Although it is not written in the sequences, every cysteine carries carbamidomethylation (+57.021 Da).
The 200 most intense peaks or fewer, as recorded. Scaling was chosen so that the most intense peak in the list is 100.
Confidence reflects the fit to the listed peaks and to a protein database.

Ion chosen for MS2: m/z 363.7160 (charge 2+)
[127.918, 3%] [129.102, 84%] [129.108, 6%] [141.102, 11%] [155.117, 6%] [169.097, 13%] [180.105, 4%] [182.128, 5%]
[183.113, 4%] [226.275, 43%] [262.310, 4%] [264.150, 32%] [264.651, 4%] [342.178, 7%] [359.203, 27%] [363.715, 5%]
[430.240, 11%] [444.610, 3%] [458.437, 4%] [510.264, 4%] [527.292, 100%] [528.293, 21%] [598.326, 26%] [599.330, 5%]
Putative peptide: KAPAPSR
Confidence: near certain, 99%
Other possibilities: nothing close
Precursor mass error: -1.3 ppm | Share of listed intensity explained: 64% | Backbone bonds with an ion: 4 of 6 | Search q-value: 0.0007 | Protein: Uncharacterized protein (CHLRE_03g179800v5, A8IDH9) | Stretches of unproven order: P5-R7
Marked peaks:
  141.102 int(AP-CO)
  169.097 int(AP)
  182.128 b2-H2O+
  183.113 b2-NH3+
  264.150 y5++
  264.651 y5++ iso1
  342.178 y3-NH3+
  359.203 y3+
  363.715 parent++
  430.240 y4+
  510.264 y5-NH3+
  527.292 y5+
  528.293 y5+ iso1
  598.326 y6+
  599.330 y6+ iso1

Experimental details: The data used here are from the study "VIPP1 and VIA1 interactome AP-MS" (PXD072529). The study covers Synechocystis sp. PCC 6803 and Chlamydomonas reinhardtii. Sample details: extract: co-immunoprecipitation eluate, in-gel trypsin digest. The digest was prepared with trypsin. Fragmentation used: HCD.